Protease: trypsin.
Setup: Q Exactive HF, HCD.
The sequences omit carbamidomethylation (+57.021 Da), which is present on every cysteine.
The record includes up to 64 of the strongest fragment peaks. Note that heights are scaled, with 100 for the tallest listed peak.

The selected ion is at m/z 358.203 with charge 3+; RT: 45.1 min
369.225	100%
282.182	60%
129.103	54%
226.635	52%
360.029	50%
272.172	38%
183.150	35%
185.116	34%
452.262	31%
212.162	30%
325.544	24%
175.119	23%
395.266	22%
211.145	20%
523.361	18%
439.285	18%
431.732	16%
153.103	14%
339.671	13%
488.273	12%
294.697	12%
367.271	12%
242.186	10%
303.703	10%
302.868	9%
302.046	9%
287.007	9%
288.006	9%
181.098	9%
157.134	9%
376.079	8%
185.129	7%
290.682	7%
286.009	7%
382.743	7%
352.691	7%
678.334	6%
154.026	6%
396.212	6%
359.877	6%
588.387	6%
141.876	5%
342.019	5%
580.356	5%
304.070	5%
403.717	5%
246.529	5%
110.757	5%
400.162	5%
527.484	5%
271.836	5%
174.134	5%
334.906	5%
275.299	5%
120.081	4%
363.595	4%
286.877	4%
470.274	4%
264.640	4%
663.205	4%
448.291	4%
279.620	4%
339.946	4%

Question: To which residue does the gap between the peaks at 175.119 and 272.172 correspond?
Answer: The distance between the peaks is 97.053, which fits the residue mass of proline (P), 97.053.

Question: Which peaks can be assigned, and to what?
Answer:
y1 175.119
y2 272.172
y3 369.225
y3^2+ 185.116
y5 678.334
y5^2+ 339.671
y6^2+ 396.212
y7^2+ 431.732
y8^2+ 488.273
b2 211.145
b3 282.182
b4 395.266
b5 523.361
b6^2+ 352.691
y4-H3PO4 452.262
y4-H3PO4^2+ 226.635
y5-H3PO4 580.356
y5-H3PO4^2+ 290.682
y7-H3PO4^2+ 382.743
y8-H3PO4^2+ 439.285
b6-H3PO4^2+ 303.703
a2 183.150
a4 367.271
precursor-H3PO4^3+ 325.544
int LA-CO 157.134
int LA 185.129
int LK 242.186

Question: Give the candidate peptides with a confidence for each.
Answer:
* PLALKT(ph)PPR 99%

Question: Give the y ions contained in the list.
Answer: y1, y2, y3, y5, y6, y7 and y8.

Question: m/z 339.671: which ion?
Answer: You are looking at y5^2+ at m/z 339.671, which corresponds to the last 5 residues (KTPPR), charge 2+.

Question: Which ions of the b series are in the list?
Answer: b2, b3, b4, b5 and b6.